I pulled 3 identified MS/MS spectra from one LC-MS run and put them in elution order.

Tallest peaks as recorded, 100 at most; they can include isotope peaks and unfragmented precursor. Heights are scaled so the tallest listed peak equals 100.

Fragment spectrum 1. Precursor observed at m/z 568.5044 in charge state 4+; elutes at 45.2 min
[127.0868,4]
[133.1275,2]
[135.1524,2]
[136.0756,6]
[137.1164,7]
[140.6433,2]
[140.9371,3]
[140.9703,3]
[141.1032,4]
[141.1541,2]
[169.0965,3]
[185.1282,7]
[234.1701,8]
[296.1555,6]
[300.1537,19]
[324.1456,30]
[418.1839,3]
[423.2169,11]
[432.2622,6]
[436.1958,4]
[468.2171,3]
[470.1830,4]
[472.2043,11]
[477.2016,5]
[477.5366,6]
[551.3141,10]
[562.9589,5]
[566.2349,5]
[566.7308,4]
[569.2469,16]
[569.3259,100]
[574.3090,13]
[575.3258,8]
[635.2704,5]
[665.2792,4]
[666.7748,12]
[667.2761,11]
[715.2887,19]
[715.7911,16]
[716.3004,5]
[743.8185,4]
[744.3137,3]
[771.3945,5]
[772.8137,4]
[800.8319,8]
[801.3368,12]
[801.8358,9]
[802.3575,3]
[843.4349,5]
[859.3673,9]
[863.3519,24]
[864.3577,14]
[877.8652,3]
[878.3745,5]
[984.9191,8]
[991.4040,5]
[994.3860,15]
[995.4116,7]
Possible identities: {"APK[Label:13C(6)15N(2)]PDGPGGGPGGSHMGGNYGDDR[Label:13C(6)15N(4)]": 0.99}
Matched intensity: 47% | Source protein: RNA-binding protein FUS (FUS, P35637)
Fragment matches: 185.13: y1; 300.15: y2; 472.20: y4; 635.27: y5; 863.35: y8; 994.39: y9; 566.23: y10++; 666.77: y13++; 715.29: y14++; 477.20: y14+++; 743.82: y15++; 800.83: y17++; 877.87: y19++; 169.10: b2; 574.31: b6; 141.10: a2; 234.17: int PK[Label:13C(6)15N(2)]; 436.20: int PGGSH; 136.08: imm. Y; 477.54: y14+++ isotope; 667.28: y13++ isotope; 715.79: y14++ isotope; 744.31: y15++ isotope; 801.34: y17++ isotope; 801.84: y17++ 2nd isotope; 864.36: y8 isotope; 878.37: y19++ isotope

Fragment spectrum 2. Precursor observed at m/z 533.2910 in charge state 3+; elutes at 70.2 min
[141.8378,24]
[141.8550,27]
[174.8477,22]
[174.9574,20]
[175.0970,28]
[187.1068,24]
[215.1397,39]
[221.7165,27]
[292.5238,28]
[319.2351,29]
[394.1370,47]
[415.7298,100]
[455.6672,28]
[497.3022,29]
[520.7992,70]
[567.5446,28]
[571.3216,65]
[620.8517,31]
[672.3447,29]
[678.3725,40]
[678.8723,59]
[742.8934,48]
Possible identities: {"IEDVTPIPSDSTR[Label:13C(6)]R[Label:13C(6)]": 0.90}
Matched intensity: 54% | Source protein: Small ribosomal subunit protein uS11 (RPS14, P62263)
Fragment matches: 415.73: y7++; 520.80: y9++; 571.32: y10++; 620.85: y11++; 678.37: y12++; 742.89: y13++; 215.14: a2; 678.87: y12++ isotope

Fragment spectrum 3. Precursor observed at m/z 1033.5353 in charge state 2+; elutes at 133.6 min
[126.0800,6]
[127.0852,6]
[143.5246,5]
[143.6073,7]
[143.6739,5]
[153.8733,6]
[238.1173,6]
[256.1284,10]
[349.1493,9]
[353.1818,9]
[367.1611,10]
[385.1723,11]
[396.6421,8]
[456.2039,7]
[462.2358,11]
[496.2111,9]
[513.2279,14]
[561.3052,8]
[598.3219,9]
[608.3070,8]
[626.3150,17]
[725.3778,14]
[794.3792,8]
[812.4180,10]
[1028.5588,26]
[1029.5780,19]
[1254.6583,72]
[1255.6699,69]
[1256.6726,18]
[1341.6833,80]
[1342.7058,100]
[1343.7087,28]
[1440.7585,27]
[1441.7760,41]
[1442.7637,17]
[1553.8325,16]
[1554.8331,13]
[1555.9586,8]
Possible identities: {"GPTEQLVSPEPEVYEILR[Label:13C(6)15N(4)]": 0.90}
Matched intensity: 60% | Source protein: Protein phosphatase 1B (PPM1B, O75688)
Fragment matches: 1028.56: y8; 1254.66: y10; 1341.68: y11; 1440.76: y12; 1553.83: y13; 256.13: b3; 385.17: b4; 513.23: b5; 626.32: b6; 725.38: b7; 812.42: b8; 238.12: b3-H2O; 367.16: b4-H2O; 496.21: b5-NH3; 608.31: b6-H2O; 127.09: a2; 598.32: a6; 456.20: int PTEQ; 1255.67: y10 isotope; 1256.67: y10 2nd isotope; 1554.83: y13 isotope

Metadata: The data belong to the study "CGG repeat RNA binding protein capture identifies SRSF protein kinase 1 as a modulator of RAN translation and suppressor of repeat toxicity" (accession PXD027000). The sample originates from Homo sapiens. Recorded for this sample: strain: HEK293T; material: cells; extract: FLAG pull-down of PP7-tagged RNA. Digestion protease: trypsin. The measurements used Orbitrap Fusion as the mass spectrometer and HCD for fragmentation.